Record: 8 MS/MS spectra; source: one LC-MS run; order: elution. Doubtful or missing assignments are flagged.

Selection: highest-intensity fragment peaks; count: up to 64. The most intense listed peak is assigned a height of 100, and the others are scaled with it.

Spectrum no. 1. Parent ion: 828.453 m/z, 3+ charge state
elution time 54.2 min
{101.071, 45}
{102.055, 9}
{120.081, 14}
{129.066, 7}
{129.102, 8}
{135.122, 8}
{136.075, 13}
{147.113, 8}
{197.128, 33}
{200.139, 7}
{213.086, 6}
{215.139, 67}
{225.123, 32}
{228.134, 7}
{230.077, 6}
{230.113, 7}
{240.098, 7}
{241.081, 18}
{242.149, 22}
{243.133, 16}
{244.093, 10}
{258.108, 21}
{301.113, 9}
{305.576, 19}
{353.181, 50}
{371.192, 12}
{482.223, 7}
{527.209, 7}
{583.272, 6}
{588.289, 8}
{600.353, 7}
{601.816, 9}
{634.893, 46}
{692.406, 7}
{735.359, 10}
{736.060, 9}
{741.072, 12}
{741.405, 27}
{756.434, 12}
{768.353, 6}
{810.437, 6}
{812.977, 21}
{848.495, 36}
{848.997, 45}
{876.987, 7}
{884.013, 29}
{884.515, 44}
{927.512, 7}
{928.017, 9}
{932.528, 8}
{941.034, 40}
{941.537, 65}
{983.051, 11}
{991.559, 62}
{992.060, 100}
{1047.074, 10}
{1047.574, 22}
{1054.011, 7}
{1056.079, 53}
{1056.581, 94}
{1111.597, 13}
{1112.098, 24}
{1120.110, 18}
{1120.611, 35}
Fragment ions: 147.113 (y1 +K); 634.893 (y10^2); 692.406 (y11^2 +D); 756.434 (y12^2 +Q); 812.977 (y13^2 +L); 848.495 (y14^2 +A); 884.013 (y15^2 +A); 941.034 (y16^2 +N); 991.559 (y17^2 +T); 1056.079 (y18^2 +E); 1120.110 (y19^2 +Q); 243.133 (b2 +EL); 371.192 (b3 +Q); 129.102 (y1-H2O); 932.528 (y16-NH3^2); 983.051 (y17-NH3^2); 1047.074 (y18-H2O^2); 1047.574 (y18-NH3^2); 1111.597 (y19-NH3^2); 225.123 (b2-H2O); 353.181 (b3-H2O); 482.223 (b4-H2O); 583.272 (b5-H2O); 768.353 (b7-H2O); 102.055 (a1); 215.139 (a2); 200.139 (int(QV-CO)); 228.134 (int(QV)); 230.113 (int(QE-CO)); 240.098 (int(QE-H2O)); 242.149 (int(LQ)); 244.093 (int(QD)); 258.108 (int(QE)); 101.071 (immonium Q); 848.997 (y14^2 M+1); 884.515 (y15^2 M+1); 941.537 (y16^2 M+1); 992.060 (y17^2 M+1); 1056.581 (y18^2 M+1); 1112.098 (y19-NH3^2 M+1); 1120.611 (y19^2 M+1)
Leading candidate: ELQETNAALQDVRELLRQQVK picked at isotope +2
Probability: 0.99
Mods: none
Share of listed intensity explained: 82%
Backbone bonds with an ion: 11 of 20
Taxon: Mus musculus
Observed mass: 2482.337 Da (M+2 peak)

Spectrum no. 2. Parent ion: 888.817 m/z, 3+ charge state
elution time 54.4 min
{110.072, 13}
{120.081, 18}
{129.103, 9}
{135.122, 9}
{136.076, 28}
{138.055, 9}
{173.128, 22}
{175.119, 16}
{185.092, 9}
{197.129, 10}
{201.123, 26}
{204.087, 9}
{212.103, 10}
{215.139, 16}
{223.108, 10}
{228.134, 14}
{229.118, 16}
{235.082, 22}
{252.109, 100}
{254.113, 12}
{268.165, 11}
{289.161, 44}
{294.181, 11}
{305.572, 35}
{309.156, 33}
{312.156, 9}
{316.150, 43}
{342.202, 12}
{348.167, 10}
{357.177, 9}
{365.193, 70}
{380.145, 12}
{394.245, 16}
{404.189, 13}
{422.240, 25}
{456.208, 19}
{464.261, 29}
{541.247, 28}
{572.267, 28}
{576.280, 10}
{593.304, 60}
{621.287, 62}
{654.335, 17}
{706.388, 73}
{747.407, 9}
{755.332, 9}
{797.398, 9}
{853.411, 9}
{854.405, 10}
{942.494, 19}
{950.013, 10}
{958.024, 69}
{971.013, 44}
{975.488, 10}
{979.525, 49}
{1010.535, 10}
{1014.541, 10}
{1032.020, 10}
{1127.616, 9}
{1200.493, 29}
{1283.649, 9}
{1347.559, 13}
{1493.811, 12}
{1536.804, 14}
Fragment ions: 175.119 (y1 +R); 289.161 (y2 +N); 404.189 (y3 +D); 541.247 (y4 +H); 654.335 (y5 +I); 979.525 (y17^2); 252.109 (b2 +NH); 365.193 (b3 +L); 464.261 (b4 +V); 593.304 (b5 +E); 706.388 (b6 +I); 971.013 (y17-NH3^2); 235.082 (b2-NH3); 348.167 (b3-NH3); 576.280 (b5-NH3); 173.128 (int(SL-CO)); 185.092 (int(PS)); 201.123 (int(SL)); 229.118 (int(VE)); 342.202 (int(LVE)); 110.072 (immonium H)
Leading candidate: NHLVEIPPN[+0.9840]LPSSLVELRIHDNR picked at isotope +1
Probability: 0.55
Close rivals: NHLVEIPPNLPSSLVELRIHDNR picked at isotope +2 (confidence 0.35)
Taxon: Mus musculus
Observed mass: 2663.429 Da (M+1 peak)

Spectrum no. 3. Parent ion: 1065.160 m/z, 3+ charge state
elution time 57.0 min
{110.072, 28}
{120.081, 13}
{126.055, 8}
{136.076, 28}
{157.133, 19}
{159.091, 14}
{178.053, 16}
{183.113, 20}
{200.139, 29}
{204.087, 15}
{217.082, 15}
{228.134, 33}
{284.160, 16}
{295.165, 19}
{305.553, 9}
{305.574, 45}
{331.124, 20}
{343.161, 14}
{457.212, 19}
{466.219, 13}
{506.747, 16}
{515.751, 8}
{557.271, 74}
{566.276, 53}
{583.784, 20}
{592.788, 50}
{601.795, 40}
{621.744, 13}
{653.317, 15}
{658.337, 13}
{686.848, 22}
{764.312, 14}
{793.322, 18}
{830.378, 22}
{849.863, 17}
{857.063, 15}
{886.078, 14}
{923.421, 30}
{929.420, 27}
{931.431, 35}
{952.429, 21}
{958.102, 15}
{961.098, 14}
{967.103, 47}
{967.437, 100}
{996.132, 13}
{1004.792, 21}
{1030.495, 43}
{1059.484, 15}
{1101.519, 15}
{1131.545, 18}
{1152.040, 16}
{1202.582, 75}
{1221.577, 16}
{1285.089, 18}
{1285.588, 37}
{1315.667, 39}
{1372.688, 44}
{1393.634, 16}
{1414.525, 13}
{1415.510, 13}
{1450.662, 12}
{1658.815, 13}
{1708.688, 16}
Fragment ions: 295.165 (y2 +LY); 1708.688 (y14); 830.378 (b7); 931.431 (b8 +T); 466.219 (b8^2); 1030.495 (b9 +V); 515.751 (b9^2); 1131.545 (b10 +T); 566.276 (b10^2); 1202.582 (b11 +A); 601.795 (b11^2); 1315.667 (b12 +I); 658.337 (b12^2); 1372.688 (b13 +G); 686.848 (b13^2); 1101.519 (b20^2); 1152.040 (b21^2 +T); 1285.089 (b23^2 +HE); 457.212 (b8-H2O^2); 506.747 (b9-H2O^2); 557.271 (b10-H2O^2); 592.788 (b11-H2O^2); 157.133 (a2); 1059.484 (precursor-NH3^3); 200.139 (int(NL-CO)); 217.082 (int(ES)); 228.134 (int(NL)); 331.124 (int(SEN)); 343.161 (int(GIGD)); 110.072 (immonium H); 120.081 (immonium F); 136.076 (immonium Y); 1285.588 (b23^2 M+1)
Leading candidate: ALC[+57.0215]DRDVTVTAIGIGDMFHETHESENLY
Probability: 0.90
Mods: carbamidomethylation on C3
Share of listed intensity explained: 59%
Backbone bonds with an ion: 12 of 27
Taxon: Mus musculus
Observed mass: 3192.458 Da

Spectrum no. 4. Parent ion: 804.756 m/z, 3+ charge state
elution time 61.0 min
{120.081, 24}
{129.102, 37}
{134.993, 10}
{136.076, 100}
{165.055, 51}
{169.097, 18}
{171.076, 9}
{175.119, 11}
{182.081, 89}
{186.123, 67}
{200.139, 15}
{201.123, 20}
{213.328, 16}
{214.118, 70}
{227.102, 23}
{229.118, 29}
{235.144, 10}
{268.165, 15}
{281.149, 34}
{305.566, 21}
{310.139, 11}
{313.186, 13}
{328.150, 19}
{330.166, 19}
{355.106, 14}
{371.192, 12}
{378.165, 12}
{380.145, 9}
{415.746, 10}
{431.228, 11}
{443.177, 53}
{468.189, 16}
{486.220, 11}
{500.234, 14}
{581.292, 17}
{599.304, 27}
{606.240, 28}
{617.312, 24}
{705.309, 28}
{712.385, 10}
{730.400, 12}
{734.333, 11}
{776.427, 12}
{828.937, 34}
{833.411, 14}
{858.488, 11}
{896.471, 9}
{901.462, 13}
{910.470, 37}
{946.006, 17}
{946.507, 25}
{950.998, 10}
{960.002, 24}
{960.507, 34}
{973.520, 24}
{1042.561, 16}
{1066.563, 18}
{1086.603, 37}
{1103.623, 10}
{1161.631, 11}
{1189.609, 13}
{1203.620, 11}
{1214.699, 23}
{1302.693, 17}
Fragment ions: 182.081 (y1 +Y); 281.149 (y2 +V); 229.118 (b2 +LD); 330.166 (b3 +T); 617.312 (b6 +STV); 730.400 (b7 +L); 858.488 (b8 +K); 973.520 (b9 +D); 1086.603 (b10 +L); 1214.699 (b11 +K); 828.937 (b15^2); 910.470 (b16^2 +Y); 960.002 (b17^2 +V); 1066.563 (b19^2 +VN); 378.165 (y3-NH3); 500.234 (b5-H2O); 599.304 (b6-H2O); 712.385 (b7-H2O); 901.462 (b16-H2O^2); 950.998 (b17-H2O^2); 201.123 (a2); 186.123 (int(VN-CO)); 214.118 (int(VN)); 227.102 (int(PE)); 310.139 (int(PET-H2O)); 313.186 (int(VVN)); 328.150 (int(PET)); 380.145 (int(TDY)); 443.177 (int(PETD)); 606.240 (int(PETDY)); 705.309 (int(PETDYV)); 136.076 (immonium Y); 960.507 (b17^2 M+1)
Leading candidate: LDTSTVLKDLKPETDYVVNVY
Probability: 0.99
Mods: none
Share of listed intensity explained: 66%
Backbone bonds with an ion: 13 of 20
Taxon: Mus musculus
Observed mass: 2411.246 Da

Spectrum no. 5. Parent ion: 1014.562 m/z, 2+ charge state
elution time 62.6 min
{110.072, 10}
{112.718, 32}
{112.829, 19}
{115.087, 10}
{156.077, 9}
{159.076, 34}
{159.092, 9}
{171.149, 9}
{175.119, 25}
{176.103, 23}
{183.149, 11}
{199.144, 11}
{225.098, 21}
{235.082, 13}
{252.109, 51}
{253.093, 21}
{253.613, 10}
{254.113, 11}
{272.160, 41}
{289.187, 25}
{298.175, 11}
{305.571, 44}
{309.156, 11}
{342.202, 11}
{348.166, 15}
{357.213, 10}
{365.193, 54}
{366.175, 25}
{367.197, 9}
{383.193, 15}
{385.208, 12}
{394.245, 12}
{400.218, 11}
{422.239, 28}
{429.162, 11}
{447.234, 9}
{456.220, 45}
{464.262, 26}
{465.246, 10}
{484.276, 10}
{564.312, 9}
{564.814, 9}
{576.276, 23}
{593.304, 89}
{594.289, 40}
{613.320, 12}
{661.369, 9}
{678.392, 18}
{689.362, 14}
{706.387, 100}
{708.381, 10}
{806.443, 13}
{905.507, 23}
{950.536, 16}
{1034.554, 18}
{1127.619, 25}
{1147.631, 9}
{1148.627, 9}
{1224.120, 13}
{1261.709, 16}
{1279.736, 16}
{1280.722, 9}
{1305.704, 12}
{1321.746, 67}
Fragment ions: 176.103 (y1 +R[+0.9840]); 289.187 (y2 +L); 564.814 (y10^2); 252.109 (b2 +NH); 365.193 (b3 +L); 464.262 (b4 +V); 593.304 (b5 +E); 706.387 (b6 +I); 1127.619 (b10); 564.312 (b10^2); 159.076 (y1-NH3); 272.160 (y2-NH3); 400.218 (y3-H2O); 1305.704 (y12-NH3); 235.082 (b2-NH3); 348.166 (b3-NH3); 447.234 (b4-NH3); 576.276 (b5-NH3); 689.362 (b6-NH3); 678.392 (a6); 298.175 (int(LPS)); 309.156 (int(PPN)); 342.202 (int(LVE)); 385.208 (int(LPSS)); 422.239 (int(IPPN)); 484.276 (int(PSSLV)); 613.320 (int(PSSLVE)); 110.072 (immonium H)
Leading candidate: NHLVEIPPNLPSSLVELR[+0.9840]
Probability: 0.85
Close rivals: another sequence or form (confidence 0.15)
Mods: citrullination on R18
Share of listed intensity explained: 52%
Backbone bonds with an ion: 9 of 17
Taxon: Mus musculus
Observed mass: 2027.109 Da

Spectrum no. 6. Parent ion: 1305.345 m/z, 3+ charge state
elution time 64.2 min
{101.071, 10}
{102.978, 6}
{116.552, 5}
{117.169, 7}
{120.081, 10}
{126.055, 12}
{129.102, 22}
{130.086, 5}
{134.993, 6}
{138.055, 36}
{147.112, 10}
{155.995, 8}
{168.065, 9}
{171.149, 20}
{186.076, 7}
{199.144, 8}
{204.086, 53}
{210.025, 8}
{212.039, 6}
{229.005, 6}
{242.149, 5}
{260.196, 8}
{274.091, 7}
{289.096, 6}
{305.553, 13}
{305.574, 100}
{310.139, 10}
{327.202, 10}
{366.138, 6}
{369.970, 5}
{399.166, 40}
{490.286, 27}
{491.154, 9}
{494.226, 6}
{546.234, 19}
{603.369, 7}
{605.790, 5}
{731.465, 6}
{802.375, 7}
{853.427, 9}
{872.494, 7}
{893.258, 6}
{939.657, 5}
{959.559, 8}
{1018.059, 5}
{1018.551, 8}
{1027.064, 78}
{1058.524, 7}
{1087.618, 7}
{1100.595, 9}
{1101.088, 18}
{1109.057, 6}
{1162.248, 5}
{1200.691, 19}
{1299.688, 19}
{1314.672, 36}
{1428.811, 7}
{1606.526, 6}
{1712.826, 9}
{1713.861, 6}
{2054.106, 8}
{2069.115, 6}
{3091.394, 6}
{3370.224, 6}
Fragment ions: 147.112 (y1 +K); 260.196 (y2 +I); 490.286 (y4 +TE); 603.369 (y5 +I); 731.465 (y6 +K); 959.559 (y8 +NN); 1087.618 (y9 +Q); 1200.691 (y10 +L); 1428.811 (y12 +LD); 872.494 (y15^2 +TTL); 1027.064 (y18^2 +PPD); 1100.595 (y19^2 +F); 199.144 (b2 +VV); 327.202 (b3 +Q); 802.375 (b7); 1314.672 (b12); 1712.826 (b15 +PWD); 129.102 (y1-H2O); 130.086 (y1-NH3); 1018.059 (y18-H2O^2); 1018.551 (y18-NH3^2); 171.149 (a2); 310.139 (int(PPD)); 399.166 (int(PWD)); 491.154 (int(QC[+57.0215]SD)); 546.234 (int(PWDF)); 101.071 (immonium Q); 120.081 (immonium F); 1101.088 (y19^2 M+1)
Leading candidate: VVQC[+57.0215]SDLGLDKVPWDFPPDTTLLDLQNNKITEIK picked at isotope +2
Probability: 0.90
Mods: carbamidomethylation on C4
Share of listed intensity explained: 51%
Backbone bonds with an ion: 16 of 33
Taxon: Mus musculus
Observed mass: 3913.013 Da (M+2 peak)

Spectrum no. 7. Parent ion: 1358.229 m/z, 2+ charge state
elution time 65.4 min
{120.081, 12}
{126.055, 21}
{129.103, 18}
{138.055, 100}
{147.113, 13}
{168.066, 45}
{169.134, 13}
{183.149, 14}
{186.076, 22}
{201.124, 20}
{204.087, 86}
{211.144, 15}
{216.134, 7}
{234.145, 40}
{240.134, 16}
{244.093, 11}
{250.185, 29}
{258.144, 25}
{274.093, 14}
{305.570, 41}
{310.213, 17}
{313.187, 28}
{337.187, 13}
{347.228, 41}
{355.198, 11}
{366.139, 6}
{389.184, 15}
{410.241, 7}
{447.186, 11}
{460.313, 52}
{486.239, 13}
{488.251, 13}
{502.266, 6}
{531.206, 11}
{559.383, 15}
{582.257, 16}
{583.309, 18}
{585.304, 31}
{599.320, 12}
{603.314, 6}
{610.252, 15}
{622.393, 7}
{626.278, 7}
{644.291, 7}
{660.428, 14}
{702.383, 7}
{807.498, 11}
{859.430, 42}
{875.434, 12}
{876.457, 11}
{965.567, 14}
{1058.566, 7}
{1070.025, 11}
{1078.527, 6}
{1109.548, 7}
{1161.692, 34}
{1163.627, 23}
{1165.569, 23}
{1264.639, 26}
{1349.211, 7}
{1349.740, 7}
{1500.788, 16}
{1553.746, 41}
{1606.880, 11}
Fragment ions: 147.113 (y1 +K); 234.145 (y2 +S); 347.228 (y3 +L); 460.313 (y4 +I); 559.383 (y5 +V); 660.428 (y6 +T); 807.498 (y7 +F); 965.567 (y9 +SA); 1161.692 (y11 +PV); 1349.740 (y13 +GM); 1606.880 (y16 +GVT); 1058.566 (y21^2); 1163.627 (y23^2 +PL); 201.124 (b2 +LS); 258.144 (b3 +G); 389.184 (b4 +M); 486.239 (b5 +P); 599.320 (b6 +L); 1165.569 (b12); 1264.639 (b13 +V); 1553.746 (b16 +TGM); 875.434 (b18^2 +PV); 1078.527 (b22^2); 129.103 (y1-H2O); 216.134 (y2-H2O); 240.134 (b3-H2O); 1070.025 (b22-NH3^2); 1349.211 (precursor-NH3^2); 183.149 (int(PL-CO)); 211.144 (int(PL)); 310.213 (int(PLV)); 355.198 (int(PVSA)); 502.266 (int(PVSAF)); 583.309 (int(PLVSAN[+0.9840])); 603.314 (int(PVSAFT)); 120.081 (immonium F)
Leading candidate: LSGMPLVSAN[+0.9840]HGVTGMPVSAFTVILSK picked at isotope +1
Probability: 0.90
Mods: deamidation on N10
Share of listed intensity explained: 50%
Backbone bonds with an ion: 18 of 26
Taxon: Mus musculus
Observed mass: 2714.443 Da (M+1 peak)

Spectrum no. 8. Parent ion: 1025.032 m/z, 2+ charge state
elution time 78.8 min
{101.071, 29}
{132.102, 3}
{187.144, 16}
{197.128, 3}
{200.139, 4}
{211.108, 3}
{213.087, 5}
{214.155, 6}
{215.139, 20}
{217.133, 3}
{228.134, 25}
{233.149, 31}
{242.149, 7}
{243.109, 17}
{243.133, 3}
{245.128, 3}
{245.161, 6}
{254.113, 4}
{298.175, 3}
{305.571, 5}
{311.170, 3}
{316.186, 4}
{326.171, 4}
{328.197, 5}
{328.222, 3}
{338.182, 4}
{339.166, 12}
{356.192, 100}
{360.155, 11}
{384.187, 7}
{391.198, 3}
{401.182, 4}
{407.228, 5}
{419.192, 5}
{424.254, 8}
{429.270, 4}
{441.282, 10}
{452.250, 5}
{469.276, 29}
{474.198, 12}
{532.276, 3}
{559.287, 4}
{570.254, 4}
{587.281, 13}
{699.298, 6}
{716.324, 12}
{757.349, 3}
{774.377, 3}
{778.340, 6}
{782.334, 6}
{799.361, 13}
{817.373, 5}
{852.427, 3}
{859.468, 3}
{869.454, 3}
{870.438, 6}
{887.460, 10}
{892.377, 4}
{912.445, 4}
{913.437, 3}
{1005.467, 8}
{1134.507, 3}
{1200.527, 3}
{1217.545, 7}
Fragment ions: 132.102 (y1 +L); 233.149 (y2 +T); 228.134 (b2 +LN); 356.192 (b3 +Q); 469.276 (b4 +L); 887.460 (b8); 215.139 (y2-H2O); 328.222 (y3-H2O); 429.270 (y4-H2O); 211.108 (b2-NH3); 338.182 (b3-H2O); 339.166 (b3-NH3); 452.250 (b4-NH3); 869.454 (b8-H2O); 870.438 (b8-NH3); 200.139 (a2); 328.197 (a3); 441.282 (a4); 859.468 (a8); 214.155 (int(QL-CO)); 217.133 (int(FP-CO)); 242.149 (int(QL)); 243.109 (int(NQ)); 243.133 (int(LE)); 245.128 (int(FP)); 298.175 (int(LPS)); 316.186 (int(TLT)); 360.155 (int(PFD)); 419.192 (int(PSSF)); 474.198 (int(PFDN)); 587.281 (int(PFDNL)); 716.324 (int(PFDNLE)); 101.071 (immonium Q)
Leading candidate: LNQLPSSFPFDNLETLTL
Probability: 0.90
Mods: none
Share of listed intensity explained: 72%
Backbone bonds with an ion: 6 of 17
Taxon: Mus musculus
Observed mass: 2048.049 Da

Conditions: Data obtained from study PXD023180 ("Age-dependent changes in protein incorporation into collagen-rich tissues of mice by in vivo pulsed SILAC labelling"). Material from Mus musculus was analysed. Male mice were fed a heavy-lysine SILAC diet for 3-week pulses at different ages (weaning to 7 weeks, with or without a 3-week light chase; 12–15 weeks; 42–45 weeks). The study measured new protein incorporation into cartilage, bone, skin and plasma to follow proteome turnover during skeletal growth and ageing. Bone/cartilage: DTT/IAA, 4 M GuHCl, trypsin; plasma and cryomilled skin: urea/SDS extraction, methanol/chloroform precipitation, trypsin; C18 SPE. Nano-LC (50 cm EASY-Spray, 60 min gradient) on Orbitrap Fusion Lumos or Q Exactive HF. The sample: treatment: pulsed SILAC heavy lysine diet. Enzymatic digestion was performed using trypsin. Fragmentation was done with HCD.